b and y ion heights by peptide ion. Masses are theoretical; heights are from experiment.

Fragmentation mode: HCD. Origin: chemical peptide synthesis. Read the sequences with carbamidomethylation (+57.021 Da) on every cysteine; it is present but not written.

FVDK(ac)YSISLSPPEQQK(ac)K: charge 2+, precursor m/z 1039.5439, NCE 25
mz=147.113 int=20 "y1+"
mz=247.144 int=20 "b2+"
mz=317.218 int=50 "y2+"
mz=445.277 int=30 "y3+"
mz=532.277 int=100 "b4+"
mz=573.336 int=40 "y4+"
mz=695.340 int=100 "b5+"
mz=782.372 int=80 "b6+"
mz=799.431 int=50 "y6+"
mz=895.456 int=60 "b7+"
mz=896.484 int=999 "y7+"
mz=966.491 int=20 "b16++"
mz=982.488 int=60 "b8+"
mz=983.516 int=509 "y8+"
mz=1095.572 int=30 "b9+"
mz=1096.600 int=110 "y9+"
mz=1182.604 int=80 "b10+"
mz=1183.632 int=400 "y10+"
mz=1296.716 int=70 "y11+"
mz=1383.748 int=160 "y12+"
mz=1546.811 int=60 "y13+"

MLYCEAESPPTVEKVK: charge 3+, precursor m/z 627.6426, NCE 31
mz=147.113 int=190 "y1+"
mz=245.132 int=509 "b2+"
mz=246.181 int=110 "y2+"
mz=374.276 int=110 "y3+"
mz=400.747 int=140 "y7++"
mz=408.195 int=120 "b3+"
mz=449.274 int=999 "y8++"
mz=492.790 int=130 "y9++"
mz=503.319 int=100 "y4+"
mz=602.387 int=120 "y5+"
mz=657.351 int=110 "y12++"
mz=697.268 int=150 "b5+"
mz=703.435 int=120 "y6+"
mz=737.366 int=290 "y13++"
mz=768.305 int=110 "b6+"
mz=800.488 int=909 "y7+"
mz=818.898 int=589 "y14++"
mz=875.440 int=190 "y15++"
mz=897.348 int=110 "b7+"
mz=897.540 int=879 "y8+"
mz=984.380 int=50 "b8+"
mz=984.572 int=320 "y9+"
mz=1113.615 int=140 "y10+"
mz=1313.695 int=110 "y12+"

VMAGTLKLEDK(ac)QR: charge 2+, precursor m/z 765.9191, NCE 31
mz=175.119 int=120 "y1+"
mz=231.116 int=260 "b2+"
mz=302.153 int=40 "b3+"
mz=473.283 int=490 "y3+"
mz=479.769 int=150 "y7++"
mz=536.311 int=130 "y8++"
mz=573.307 int=40 "b6+"
mz=588.310 int=200 "y4+"
mz=615.346 int=350 "y10++"
mz=650.865 int=739 "y11++"
mz=716.385 int=350 "y12++"
mz=717.353 int=490 "y5+"
mz=814.486 int=80 "b8+"
mz=830.437 int=999 "y6+"
mz=958.532 int=769 "y7+"
mz=1058.555 int=150 "b10+"
mz=1071.616 int=430 "y8+"
mz=1172.663 int=70 "y9+"
mz=1229.685 int=260 "y10+"
mz=1300.722 int=509 "y11+"

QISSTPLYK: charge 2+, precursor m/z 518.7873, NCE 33
mz=147.113 int=320 "y1+"
mz=242.150 int=90 "b2+"
mz=260.660 int=40 "y4++"
mz=310.176 int=519 "y2+"
mz=329.182 int=10 "b3+"
mz=423.260 int=60 "y3+"
mz=520.313 int=919 "y4+"
mz=614.314 int=20 "b6+"
mz=621.361 int=240 "y5+"
mz=708.393 int=260 "y6+"
mz=795.425 int=999 "y7+"
mz=890.462 int=10 "b8+"
mz=908.509 int=60 "y8+"

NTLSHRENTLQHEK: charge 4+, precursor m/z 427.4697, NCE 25
mz=147.113 int=60 "y1+"
mz=207.111 int=30 "y3++"
mz=216.098 int=150 "b2+"
mz=276.155 int=60 "y2+"
mz=329.182 int=20 "b3+"
mz=351.841 int=10 "b9+++"
mz=378.206 int=20 "y6++"
mz=385.535 int=30 "y9+++"
mz=413.214 int=300 "y3+"
mz=419.712 int=60 "b7++"
mz=431.222 int=190 "y10+++"
mz=460.232 int=769 "y11+++"
mz=476.733 int=30 "b8++"
mz=497.927 int=999 "y12+++"
mz=520.922 int=120 "b13+++"
mz=527.257 int=150 "b9++"
mz=531.609 int=450 "y13+++"
mz=541.273 int=210 "y4+"
mz=577.799 int=50 "y9++"
mz=583.799 int=40 "b10++"
mz=646.329 int=140 "y10++"
mz=647.829 int=20 "b11++"
mz=654.357 int=40 "y5+"
mz=689.845 int=350 "y11++"
mz=746.387 int=20 "y12++"
mz=755.405 int=10 "y6+"

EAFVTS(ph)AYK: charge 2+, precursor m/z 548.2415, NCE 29
mz=147.113 int=999 "y1+"
mz=201.087 int=549 "b2+"
mz=310.176 int=539 "y2+"
mz=348.155 int=210 "b3+"
mz=381.213 int=200 "y3+"
mz=448.202 int=130 "y7++"
mz=649.259 int=739 "y5+"
mz=748.328 int=789 "y6+"
mz=895.396 int=539 "y7+"
mz=966.433 int=100 "y8+"

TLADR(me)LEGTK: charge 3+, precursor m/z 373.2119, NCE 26
mz=147.113 int=70 "y1+"
mz=215.139 int=50 "b2+"
mz=248.160 int=20 "y2+"
mz=305.182 int=50 "y3+"
mz=359.216 int=60 "y6++"
mz=416.730 int=50 "y7++"
mz=452.248 int=999 "y8++"
mz=508.790 int=250 "y9++"
mz=571.320 int=20 "b5+"
mz=870.468 int=20 "b8+"

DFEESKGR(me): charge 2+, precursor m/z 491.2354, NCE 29
mz=189.135 int=300 "y1+"
mz=246.156 int=110 "y2+"
mz=263.103 int=460 "b2+"
mz=360.188 int=360 "y6++"
mz=374.251 int=70 "y3+"
mz=392.145 int=80 "b3+"
mz=433.722 int=609 "y7++"
mz=461.283 int=569 "y4+"
mz=590.326 int=789 "y5+"
mz=719.368 int=999 "y6+"